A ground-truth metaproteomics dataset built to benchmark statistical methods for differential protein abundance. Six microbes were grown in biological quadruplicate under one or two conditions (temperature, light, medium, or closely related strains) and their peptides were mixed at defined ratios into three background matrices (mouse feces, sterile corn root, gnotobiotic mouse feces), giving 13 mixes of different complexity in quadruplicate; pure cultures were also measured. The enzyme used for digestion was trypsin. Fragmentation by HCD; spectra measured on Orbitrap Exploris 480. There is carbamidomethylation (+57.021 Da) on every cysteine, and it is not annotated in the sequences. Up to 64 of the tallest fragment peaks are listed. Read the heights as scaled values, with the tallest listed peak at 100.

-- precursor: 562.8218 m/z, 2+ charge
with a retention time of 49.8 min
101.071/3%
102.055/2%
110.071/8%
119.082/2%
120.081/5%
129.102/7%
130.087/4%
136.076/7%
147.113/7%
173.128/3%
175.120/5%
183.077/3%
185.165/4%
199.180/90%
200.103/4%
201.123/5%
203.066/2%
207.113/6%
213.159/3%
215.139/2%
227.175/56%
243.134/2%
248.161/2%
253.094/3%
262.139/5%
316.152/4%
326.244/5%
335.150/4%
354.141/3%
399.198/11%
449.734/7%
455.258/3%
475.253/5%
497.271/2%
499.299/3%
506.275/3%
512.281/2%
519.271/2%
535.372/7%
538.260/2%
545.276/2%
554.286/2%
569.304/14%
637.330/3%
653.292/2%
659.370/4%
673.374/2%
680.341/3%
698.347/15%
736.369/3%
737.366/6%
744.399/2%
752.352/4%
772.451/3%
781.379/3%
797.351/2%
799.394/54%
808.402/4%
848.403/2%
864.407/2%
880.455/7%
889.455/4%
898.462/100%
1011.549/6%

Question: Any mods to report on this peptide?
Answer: No, nothing to report.

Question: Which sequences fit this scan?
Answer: LIVTEGIHDK [0.99]

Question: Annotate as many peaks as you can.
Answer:
ion	m/z
imm E	102.055
imm H	110.071
y1-H2O+	129.102
y1-NH3+	130.087
y1+	147.113
int. VT-CO	173.128
int. IV-CO	185.165
a2+	199.180
int. VT	201.123
int. IV	213.159
b2+	227.175
int. HD	253.094
y2+	262.139
b3+	326.244
y3+	399.198
y8++	449.734
y9-H2O++	497.271
y9++	506.275
y4+	512.281
y5+	569.304
y6-H2O+	680.341
y6+	698.347
y7-H2O+	781.379
y7+	799.394
y8-H2O+	880.455
y8+	898.462
y9+	1011.549

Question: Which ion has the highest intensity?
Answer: m/z 898.462 represents y8+, namely the last 8 residues (VTEGIHDK), charge 1+.